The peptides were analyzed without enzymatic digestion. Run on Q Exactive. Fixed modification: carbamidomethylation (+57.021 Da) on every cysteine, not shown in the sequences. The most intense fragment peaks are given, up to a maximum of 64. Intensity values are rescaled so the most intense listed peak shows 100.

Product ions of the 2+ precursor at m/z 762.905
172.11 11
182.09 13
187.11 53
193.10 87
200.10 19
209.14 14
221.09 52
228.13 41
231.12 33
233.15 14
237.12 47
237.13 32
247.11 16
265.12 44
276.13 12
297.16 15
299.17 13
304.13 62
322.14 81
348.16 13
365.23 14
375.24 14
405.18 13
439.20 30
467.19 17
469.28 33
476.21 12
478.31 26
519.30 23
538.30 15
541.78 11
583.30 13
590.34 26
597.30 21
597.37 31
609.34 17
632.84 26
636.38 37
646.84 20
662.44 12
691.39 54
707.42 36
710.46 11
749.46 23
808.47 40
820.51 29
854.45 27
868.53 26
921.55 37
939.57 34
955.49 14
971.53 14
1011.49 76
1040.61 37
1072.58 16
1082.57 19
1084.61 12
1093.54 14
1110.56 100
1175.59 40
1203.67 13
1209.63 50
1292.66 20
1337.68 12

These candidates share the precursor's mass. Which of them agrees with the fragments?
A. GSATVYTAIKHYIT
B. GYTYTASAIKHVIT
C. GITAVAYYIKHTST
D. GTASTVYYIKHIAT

The answer is B.

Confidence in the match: 0.99
Peak annotations:
| m/z | ion |
|---|---|
| 193.10 | a2 |
| 221.09 | b2 |
| 233.15 | y2 |
| 304.13 | b3-H2O |
| 322.14 | b3 |
| 365.23 | int KHV |
| 467.19 | b4-H2O |
| 469.28 | y4 |
| 478.31 | int IKHV |
| 597.30 | b11^2 |
| 597.37 | y5 |
| 646.84 | b12^2 |
| 710.46 | y6 |
| 868.53 | y8 |
| 921.55 | y9-H2O |
| 939.57 | y9 |
| 1040.61 | y10 |
| 1175.59 | b11-H2O |
| 1203.67 | y11 |
| 1292.66 | b12 |